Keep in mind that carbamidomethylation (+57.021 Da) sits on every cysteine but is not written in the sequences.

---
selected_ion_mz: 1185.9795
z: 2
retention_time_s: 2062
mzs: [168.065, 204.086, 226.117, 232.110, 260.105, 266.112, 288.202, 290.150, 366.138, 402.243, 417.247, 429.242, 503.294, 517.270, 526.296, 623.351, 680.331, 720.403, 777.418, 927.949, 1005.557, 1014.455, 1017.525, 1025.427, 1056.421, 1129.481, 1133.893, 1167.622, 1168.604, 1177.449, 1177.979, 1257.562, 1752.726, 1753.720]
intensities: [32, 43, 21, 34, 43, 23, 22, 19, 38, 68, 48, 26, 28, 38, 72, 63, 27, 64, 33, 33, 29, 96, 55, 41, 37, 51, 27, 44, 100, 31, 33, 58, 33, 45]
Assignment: CVAQCGCYDKDGNYYDVGAR
Probability: 90%
Chemical formula: C97H143N29O35S3; Monoisotopic mass: 2369.9464 Da; Intensity explained: 39%; Backbone bonds with an ion: 8 of 19; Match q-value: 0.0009; Source protein: Mucin-5B (MUC5B, Q9HC84); Species: Homo sapiens; Observed mass: 2369.944 Da; Stretches of unproven order: C1-V2, A3-C5, G6-D9, G12-Y14, V17-R20
Fragment annotation:
- a2, 232.11
- b2, 260.11
- y4, 402.24
- y5, 517.27
- y6, 680.33
- y9, 1014.46
- y18²⁺, 1056.42
- y10, 1129.48
- precursor-NH3²⁺, 1177.45
- y11, 1257.56
- y15, 1752.73
- y15 13C, 1753.72

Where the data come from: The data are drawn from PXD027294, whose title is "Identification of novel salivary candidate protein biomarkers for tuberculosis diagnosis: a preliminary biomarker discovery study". The sample was taken from Homo sapiens. Experimental condition: material: saliva. enzyme=trypsin. Measured on Q Exactive (HCD).